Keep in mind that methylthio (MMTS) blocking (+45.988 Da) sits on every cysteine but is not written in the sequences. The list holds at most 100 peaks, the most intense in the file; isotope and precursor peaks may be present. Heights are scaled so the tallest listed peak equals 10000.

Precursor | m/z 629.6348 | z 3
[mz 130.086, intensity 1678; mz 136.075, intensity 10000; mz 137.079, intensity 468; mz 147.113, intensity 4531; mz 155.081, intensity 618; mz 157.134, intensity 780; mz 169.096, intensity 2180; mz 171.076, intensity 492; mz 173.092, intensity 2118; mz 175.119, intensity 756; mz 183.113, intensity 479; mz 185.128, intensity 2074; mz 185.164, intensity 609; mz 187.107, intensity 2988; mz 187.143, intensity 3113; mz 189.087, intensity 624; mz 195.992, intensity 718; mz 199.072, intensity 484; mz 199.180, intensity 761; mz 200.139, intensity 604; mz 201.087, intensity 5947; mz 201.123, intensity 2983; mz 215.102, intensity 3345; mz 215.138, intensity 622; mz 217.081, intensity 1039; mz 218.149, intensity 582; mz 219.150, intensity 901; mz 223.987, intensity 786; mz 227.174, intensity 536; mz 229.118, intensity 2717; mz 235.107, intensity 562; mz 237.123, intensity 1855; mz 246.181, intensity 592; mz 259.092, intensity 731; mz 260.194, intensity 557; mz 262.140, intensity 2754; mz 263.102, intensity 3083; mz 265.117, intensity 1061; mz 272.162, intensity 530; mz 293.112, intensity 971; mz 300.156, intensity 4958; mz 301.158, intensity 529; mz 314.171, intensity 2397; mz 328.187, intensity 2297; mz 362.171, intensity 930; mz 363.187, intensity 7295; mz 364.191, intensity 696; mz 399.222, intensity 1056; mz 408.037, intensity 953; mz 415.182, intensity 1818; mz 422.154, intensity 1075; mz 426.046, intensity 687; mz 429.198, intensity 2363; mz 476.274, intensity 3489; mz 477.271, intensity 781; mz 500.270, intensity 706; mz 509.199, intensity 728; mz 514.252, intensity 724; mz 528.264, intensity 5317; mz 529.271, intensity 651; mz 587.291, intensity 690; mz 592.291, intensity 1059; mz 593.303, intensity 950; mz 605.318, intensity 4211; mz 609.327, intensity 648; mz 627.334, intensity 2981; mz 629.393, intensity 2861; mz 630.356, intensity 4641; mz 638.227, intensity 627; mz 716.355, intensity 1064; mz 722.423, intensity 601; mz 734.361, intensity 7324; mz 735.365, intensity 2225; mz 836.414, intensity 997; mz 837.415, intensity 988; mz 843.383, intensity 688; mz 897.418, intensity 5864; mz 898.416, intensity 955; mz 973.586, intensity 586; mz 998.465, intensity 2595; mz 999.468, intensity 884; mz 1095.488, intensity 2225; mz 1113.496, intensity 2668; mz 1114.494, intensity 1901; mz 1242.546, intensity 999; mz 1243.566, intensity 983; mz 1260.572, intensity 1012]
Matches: {"VDIAEVFDTYEEITDK": 0.99}
Modified residues: none
Formula: C84H127N17O32
Theoretical neutral mass: 1885.8833 Da
Precursor mass error: -0.4 ppm
Matched intensity: 79%
Bond coverage: 14 of 15
Organism: Saccharomyces cerevisiae
Observed mass: 1885.883 Da
Annotated peaks: y1 147.113 | y2 262.140 | y3 363.187 | y4 476.274 | y5 605.318 | y6 734.361 | y7 897.418 | y8 998.465 | y9 1113.496 | y10 1260.572 | b2 215.102 | b3 328.187 | b4 399.222 | b5 528.264 | b6 627.334 | y1-17 130.086 | y3-18^2+ 173.092 | y9-18 1095.488 | y10-18 1242.546 | b6-18 609.327 | a2 187.107 | a5 500.270 | int(IA-28) 157.134 | int(IA) 185.128 | int(IT-28) 187.143 | int(DT-28) 189.087 | int(DT-18) 199.072 | int(AE) 201.087 | int(DI-28) 201.123 | int(IT) 215.138 | int(DT) 217.081 | int(DI) 229.118 | int(FD-28) 235.107 | int(TY-28) 237.123 | int(EE) 259.092 | int(FD) 263.102 | int(TY) 265.117 | int(YE) 293.112 | int(DIA) 300.156 | int(IAE) 314.171 | int(VFD) 362.171 | int(YEE) 422.154 | int(DIAE) 429.198 | imm. Y 136.075 | imm. Y isotope 137.079 | int(DIA) isotope 301.158 | y3 isotope 364.191 | b5 isotope 529.271 | y6 isotope 735.365 | y7 isotope 898.416 | y8 isotope 999.468 | y9 isotope 1114.494

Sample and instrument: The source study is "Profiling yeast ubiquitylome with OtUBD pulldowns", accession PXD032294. Origin (species): Saccharomyces cerevisiae. Experimental condition: material: whole cell lysate, affinity pulldown eluate; medium: YPD; time: mid-exponential phase. Protein cleavage by trypsin. The mass spectrometer was Q Exactive.